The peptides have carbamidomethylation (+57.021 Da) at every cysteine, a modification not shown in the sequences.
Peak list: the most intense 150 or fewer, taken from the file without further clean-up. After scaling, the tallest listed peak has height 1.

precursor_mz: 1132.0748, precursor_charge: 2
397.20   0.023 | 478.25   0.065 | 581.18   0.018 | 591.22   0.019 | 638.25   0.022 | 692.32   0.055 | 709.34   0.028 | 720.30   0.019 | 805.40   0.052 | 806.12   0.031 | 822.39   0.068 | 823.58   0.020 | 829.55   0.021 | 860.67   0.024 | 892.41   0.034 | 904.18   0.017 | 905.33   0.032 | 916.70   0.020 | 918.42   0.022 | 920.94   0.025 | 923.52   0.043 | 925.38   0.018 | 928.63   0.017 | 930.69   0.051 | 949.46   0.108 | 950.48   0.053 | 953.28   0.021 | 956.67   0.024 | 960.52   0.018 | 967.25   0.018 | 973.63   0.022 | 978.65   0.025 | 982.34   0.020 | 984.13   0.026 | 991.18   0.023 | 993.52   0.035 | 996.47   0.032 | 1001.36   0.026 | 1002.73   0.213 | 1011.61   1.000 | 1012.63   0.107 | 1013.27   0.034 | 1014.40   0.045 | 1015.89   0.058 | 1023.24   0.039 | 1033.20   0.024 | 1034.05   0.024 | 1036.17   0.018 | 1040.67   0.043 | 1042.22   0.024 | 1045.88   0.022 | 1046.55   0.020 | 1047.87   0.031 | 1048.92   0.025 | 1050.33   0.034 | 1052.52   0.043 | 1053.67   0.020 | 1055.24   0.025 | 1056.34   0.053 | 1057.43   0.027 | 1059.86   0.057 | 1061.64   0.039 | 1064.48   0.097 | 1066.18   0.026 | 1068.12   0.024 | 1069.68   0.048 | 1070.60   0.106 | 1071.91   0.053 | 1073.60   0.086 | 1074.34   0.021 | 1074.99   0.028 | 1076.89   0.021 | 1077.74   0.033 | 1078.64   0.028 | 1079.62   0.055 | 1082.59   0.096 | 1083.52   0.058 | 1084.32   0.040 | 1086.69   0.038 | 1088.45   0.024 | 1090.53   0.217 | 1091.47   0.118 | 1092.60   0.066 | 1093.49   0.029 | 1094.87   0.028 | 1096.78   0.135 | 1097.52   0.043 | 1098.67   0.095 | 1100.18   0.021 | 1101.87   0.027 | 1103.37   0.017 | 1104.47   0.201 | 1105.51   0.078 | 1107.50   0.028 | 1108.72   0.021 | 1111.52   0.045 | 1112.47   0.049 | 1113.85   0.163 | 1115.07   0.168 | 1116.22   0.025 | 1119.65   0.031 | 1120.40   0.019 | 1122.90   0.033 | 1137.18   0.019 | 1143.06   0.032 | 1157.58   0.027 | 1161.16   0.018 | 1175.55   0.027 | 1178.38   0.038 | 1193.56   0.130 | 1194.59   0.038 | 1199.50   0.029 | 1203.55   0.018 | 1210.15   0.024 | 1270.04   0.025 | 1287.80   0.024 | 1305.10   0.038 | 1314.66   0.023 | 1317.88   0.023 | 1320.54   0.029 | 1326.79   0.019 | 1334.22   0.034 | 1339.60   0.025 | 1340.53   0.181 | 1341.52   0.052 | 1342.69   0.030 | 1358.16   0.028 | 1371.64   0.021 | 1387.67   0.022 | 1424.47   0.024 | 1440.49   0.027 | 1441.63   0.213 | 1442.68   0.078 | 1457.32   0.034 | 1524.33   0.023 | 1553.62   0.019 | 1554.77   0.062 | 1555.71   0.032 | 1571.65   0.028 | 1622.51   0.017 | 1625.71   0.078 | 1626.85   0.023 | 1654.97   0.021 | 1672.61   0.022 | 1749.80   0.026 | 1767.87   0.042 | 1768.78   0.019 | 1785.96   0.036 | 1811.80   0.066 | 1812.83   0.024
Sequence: LQPLGEALTFEDGSLTLSESR (confidence 0.99)
Molecular formula: C98H159N25O36
Precursor mass error: -1.3 ppm
Bond coverage: 11 of 20
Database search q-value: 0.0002
Order not shown by the fragments: L1-Q2, P3-L4, G5-E6, S14-L17, S18-R21
What each peak is: 478.25 (y4); 892.41 (y8); 949.46 (y9); 1064.48 (y10); 1193.56 (y11); 1340.53 (y12); 1441.63 (y13); 1625.71 (y15); 1811.80 (y17); 1011.61 (y19++); 638.25 (b6); 709.34 (b7); 822.39 (b8); 923.52 (b9); 1070.60 (b10); 1199.50 (b11); 1314.66 (b12); 1371.64 (b13); 1785.96 (b17); 1046.55 (y10-H2O); 1175.55 (y11-H2O); 1002.73 (y19-H2O++); 1052.52 (b10-H2O); 1767.87 (b17-H2O); 823.58 (b8 isotope); 950.48 (y9 isotope); 1053.67 (b10-H2O isotope); 1194.59 (y11 isotope); 1341.52 (y12 isotope); 1442.68 (y13 isotope); 1626.85 (y15 isotope); 1812.83 (y17 isotope)

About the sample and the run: Digestion of the proteins employed trypsin. Frag. method: CID. Fragment m/z values are accurate only to about 0.5.